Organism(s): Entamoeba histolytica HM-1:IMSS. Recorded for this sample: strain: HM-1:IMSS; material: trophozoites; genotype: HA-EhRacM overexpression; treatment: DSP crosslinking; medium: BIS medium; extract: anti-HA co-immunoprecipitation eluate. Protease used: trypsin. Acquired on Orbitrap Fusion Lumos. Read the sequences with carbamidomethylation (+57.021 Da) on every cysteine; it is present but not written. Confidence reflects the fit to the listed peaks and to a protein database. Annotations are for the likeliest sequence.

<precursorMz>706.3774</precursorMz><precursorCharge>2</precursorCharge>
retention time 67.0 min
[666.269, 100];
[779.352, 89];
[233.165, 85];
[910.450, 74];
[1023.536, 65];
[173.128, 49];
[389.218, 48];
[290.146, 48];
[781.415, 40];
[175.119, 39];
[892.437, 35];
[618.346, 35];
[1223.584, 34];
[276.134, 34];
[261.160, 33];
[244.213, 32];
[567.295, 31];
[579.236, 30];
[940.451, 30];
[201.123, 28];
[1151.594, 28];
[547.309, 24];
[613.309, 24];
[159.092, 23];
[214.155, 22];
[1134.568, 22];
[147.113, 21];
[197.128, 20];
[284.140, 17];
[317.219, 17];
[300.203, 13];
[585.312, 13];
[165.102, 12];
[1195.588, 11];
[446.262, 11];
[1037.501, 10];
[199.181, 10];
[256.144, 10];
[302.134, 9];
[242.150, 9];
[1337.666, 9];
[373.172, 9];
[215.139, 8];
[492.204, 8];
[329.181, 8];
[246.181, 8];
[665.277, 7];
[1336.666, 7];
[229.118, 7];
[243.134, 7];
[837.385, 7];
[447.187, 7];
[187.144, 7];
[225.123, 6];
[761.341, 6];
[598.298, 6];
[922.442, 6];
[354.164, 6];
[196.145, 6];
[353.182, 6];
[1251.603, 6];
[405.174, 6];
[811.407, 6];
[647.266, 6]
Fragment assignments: 147.113 y1 | 246.181 y2 | 317.219 y3 | 446.262 y4 | 547.309 y5 | 618.346 y6 | 781.415 y7 | 910.450 y8 | 1023.536 y9 | 1151.594 y10 | 261.160 b2 | 389.218 b3 | 892.437 y8-H2O | 1134.568 y10-NH3 | 567.295 y10-H2O++ | 233.165 a2 | 302.134 int ATE | 373.172 int ATEA
Call: LFQIEYATEAVK
Probability: 99%
Formula: C66H102N14O20 | Theoretical neutral mass: 1410.7395 Da | Precursor mass error: +0.5 ppm | Bond coverage: 10 of 11 | Source protein: Proteasome alpha subunit, putative (EHI_086080, C4M363) | Neutral mass: 1410.740 Da | Order not shown by the fragments: L1-F2
Apparently also in the isolation window: TVQFHPTEPWIISSSDDR (3+, m/z 705.68): 175.119 y1 | 201.123 b2 | 290.146 y2 | 329.181 b3 | 405.174 y3 | 492.204 y4 | 579.236 y5 | 613.309 b5 | 666.269 y6 | 779.352 y7 | 811.407 b7 | 940.451 b8 | 1037.501 b9 | 1223.584 b10 | 1336.666 b11